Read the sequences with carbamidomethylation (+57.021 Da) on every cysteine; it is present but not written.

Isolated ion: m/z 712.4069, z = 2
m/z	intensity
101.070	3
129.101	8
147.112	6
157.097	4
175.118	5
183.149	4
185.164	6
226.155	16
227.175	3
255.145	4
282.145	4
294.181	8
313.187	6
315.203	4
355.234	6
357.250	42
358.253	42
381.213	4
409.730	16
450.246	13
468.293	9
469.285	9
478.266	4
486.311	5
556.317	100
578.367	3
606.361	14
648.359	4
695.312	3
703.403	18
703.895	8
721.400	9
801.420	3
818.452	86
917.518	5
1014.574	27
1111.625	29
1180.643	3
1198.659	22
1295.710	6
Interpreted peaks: 175.118 is y1 +R | 721.400 is y7 | 818.452 is y8 +P | 409.730 is y8 2+ | 917.518 is y9 +V | 1014.574 is y10 +P | 1111.625 is y11 +P | 556.317 is y11 2+ | 1198.659 is y12 +S | 1295.710 is y13 +P | 648.359 is y13 2+ | 226.155 is b2 +KP | 313.187 is b3 +S | 606.361 is b6 +PPV | 255.145 is y2-NH3 | 801.420 is y8-NH3 | 1180.643 is y12-H2O | 578.367 is a6 | 703.895 is prec-NH3 2+ | 282.145 is int(PSP) | 294.181 is int(PPV) | 381.213 is int(SPPV) | 478.266 is int(PSPPV)
Sequence: KPSPPVPPPSPAPR
Confidence: 99%
Formula: C66H106N18O17
Explained intensity: 68%
Source protein: RRM domain-containing protein (KIW84_023984, A0A9D4YED9)
Taxon: Pisum sativum
Residues whose order the peaks leave open: P8-P13

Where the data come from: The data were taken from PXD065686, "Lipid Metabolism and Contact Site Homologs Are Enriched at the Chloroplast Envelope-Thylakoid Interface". This sample is of Lathyrus oleraceus origin. Conditions of this sample: material: chloroplast membrane fraction; extract: sucrose gradient membrane fraction, in-gel tryptic digest. The protease used was trypsin. The instrument used was Orbitrap Eclipse.